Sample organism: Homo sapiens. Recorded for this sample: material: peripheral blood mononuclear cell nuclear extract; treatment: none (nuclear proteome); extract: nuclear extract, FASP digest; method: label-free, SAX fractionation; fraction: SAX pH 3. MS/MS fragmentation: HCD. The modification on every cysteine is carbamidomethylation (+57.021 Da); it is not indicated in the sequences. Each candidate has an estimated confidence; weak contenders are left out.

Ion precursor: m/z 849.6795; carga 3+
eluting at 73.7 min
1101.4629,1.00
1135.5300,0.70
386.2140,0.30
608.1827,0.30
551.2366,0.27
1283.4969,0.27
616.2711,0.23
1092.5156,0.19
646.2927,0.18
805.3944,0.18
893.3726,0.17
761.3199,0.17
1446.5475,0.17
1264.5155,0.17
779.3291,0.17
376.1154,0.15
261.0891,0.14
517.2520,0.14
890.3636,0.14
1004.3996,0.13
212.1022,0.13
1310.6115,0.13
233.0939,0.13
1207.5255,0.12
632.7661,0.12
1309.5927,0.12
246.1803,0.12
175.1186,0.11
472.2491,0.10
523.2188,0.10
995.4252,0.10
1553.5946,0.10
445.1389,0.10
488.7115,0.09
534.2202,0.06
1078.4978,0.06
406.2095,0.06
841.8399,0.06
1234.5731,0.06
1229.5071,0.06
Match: HSLDYYNTCEYPNEDEMPNR (99%)
Theoretical neutral mass: 2546.0115 Da; Backbone bonds with an ion: 13 of 19; Species: Homo sapiens; Observed mass: 2546.017 Da; Order not shown by the fragments: H1-Y5, C9-E10, P18-N19
Annotated peaks:
175.1186	y1
212.1022	int(PN)
233.0939	int(EM-CO)
261.0891	int(EM)
376.1154	int(DEM)
386.2140	y3
488.7115	b8-H2O(2+)
517.2520	y4
551.2366	y9(2+)
616.2711	b5
632.7661	y10(2+)
646.2927	y5
761.3199	y6
779.3291	b6
890.3636	y7
893.3726	b7
1004.3996	y8
1101.4629	y9
1264.5155	y10
1283.4969	b10
1446.5475	b11
1553.5946	y12